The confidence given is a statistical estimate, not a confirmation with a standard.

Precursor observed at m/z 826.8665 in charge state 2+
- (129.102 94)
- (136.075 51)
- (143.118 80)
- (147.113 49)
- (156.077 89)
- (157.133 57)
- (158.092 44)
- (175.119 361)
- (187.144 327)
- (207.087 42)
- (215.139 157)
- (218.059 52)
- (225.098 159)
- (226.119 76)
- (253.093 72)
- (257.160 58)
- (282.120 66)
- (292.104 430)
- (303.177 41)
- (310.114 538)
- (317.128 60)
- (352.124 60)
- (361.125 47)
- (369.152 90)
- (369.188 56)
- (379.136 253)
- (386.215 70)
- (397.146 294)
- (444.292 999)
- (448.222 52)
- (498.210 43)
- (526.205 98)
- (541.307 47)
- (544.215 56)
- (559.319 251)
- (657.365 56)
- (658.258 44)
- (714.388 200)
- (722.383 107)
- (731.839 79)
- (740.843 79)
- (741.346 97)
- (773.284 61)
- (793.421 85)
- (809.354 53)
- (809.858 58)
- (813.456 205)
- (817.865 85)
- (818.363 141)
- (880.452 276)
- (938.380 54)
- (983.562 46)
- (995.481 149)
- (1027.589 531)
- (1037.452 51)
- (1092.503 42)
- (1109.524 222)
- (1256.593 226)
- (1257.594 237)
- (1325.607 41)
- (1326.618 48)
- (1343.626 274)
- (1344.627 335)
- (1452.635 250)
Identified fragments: 175.12: y1 +R, 444.29: y4 +GLV, 559.32: y5 +N(deam), 722.38: y6 +Y, 793.42: y7 +A, 880.45: y8 +S, 995.48: y9 +D, 1109.52: y10 +N, 1256.59: y11 +F, 1343.63: y12 +S, 740.84: y13++ +H, 310.11: b3 +GDH, 397.15: b4 +S, 544.22: b5 +F, 658.26: b6 +N, 773.28: b7 +D, 158.09: y1-NH3, 257.16: y2-NH3, 1092.50: y10-NH3, 1325.61: y12-H2O, 731.84: y13-H2O++, 292.10: b3-H2O, 379.14: b4-H2O, 526.21: b5-H2O, 282.12: a3, 369.15: a4, 817.87: precursor-H2O++, 207.09: int(HS-H2O), 225.10: int(HS), 253.09: int(DH), 136.08: imm. Y, 741.35: y13++ isotope, 818.36: precursor-H2O++ isotope, 1257.59: y11 isotope, 1326.62: y12-H2O isotope, 1344.63: y12 isotope
Best match: GDHSFNDSAYN(deam)GLVR
Reliability: 0.99
Mods: deamidation on N11
Elemental formula: C70H101N21O26
Precursor mass error: -2.5 ppm
Protein: Basic membrane protein family protein (COPRO5265_0859, B5Y8V0)
Taxon: Coprothermobacter proteolyticus
Precursor neutral mass: 1651.718 Da
Residues the ladder does not order: G1-D2, G12-V14

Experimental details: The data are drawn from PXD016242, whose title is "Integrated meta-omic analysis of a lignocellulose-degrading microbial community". Experimental condition: organism: SEM1b microbial consortium (Ruminiclostridium thermocellum, Coprothermobacter proteolyticus, Methanothermobacter thermautotrophicus and others); material: cells from culture; medium: spruce cellulose medium; time: 13 h. Cleavage enzyme: trypsin. Run on Q Exactive, fragmented with HCD.